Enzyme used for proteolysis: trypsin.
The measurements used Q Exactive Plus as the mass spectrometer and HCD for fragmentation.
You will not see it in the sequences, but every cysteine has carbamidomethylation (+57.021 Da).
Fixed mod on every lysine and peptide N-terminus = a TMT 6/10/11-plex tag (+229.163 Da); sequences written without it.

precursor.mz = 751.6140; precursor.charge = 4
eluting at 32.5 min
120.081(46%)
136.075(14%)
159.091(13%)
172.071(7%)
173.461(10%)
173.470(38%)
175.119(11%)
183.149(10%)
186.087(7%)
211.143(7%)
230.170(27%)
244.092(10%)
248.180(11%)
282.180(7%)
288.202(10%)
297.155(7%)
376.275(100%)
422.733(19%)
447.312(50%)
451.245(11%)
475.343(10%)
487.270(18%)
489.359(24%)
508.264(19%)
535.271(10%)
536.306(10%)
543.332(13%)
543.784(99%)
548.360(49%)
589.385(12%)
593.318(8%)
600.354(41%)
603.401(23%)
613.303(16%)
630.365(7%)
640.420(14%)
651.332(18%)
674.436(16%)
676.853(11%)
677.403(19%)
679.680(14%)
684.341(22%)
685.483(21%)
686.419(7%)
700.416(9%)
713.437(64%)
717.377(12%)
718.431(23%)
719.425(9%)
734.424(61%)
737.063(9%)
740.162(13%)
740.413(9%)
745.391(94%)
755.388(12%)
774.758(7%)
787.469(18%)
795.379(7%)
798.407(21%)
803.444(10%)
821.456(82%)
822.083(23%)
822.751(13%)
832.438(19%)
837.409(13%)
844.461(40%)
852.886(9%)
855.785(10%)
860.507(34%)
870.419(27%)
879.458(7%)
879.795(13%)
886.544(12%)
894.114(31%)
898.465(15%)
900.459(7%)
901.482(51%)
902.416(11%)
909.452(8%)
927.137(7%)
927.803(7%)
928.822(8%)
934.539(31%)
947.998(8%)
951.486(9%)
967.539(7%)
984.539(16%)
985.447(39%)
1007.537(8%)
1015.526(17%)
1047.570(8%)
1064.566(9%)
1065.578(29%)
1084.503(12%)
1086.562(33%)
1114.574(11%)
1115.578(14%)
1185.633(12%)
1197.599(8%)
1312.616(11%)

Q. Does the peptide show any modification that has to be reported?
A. Yes, it has oxidation on M6.

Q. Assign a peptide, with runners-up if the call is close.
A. QEILFM(ox)GPDENTADLVDWATEHAR
Certainty: secure, 99%

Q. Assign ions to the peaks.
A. 120.081 -> immonium F | 159.091 -> immonium W | 175.119 -> y(1) | 230.170 -> whole tag | 487.270 -> b(2) | 600.354 -> b(3) | 613.303 -> y(5) | 684.341 -> y(6) | 713.437 -> b(4) | 860.507 -> b(5) | 870.419 -> y(7) | 985.447 -> y(8) | 1007.537 -> b(6) | 1064.566 -> b(7) | 1197.599 -> y(10) | 1312.616 -> y(11)

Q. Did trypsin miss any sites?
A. No missed sites.

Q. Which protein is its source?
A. NAD-specific glutamate dehydrogenase (CTHT_0027020, G0S6V6, Chaetomium thermophilum), residues 693 to 716.

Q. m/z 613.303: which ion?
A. m/z: 613.303 | Ion: y(5) | Description: the last 5 residues (TEHAR), charge 1+

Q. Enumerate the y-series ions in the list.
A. y1, y5, y6, y7, y8, y10 and y11.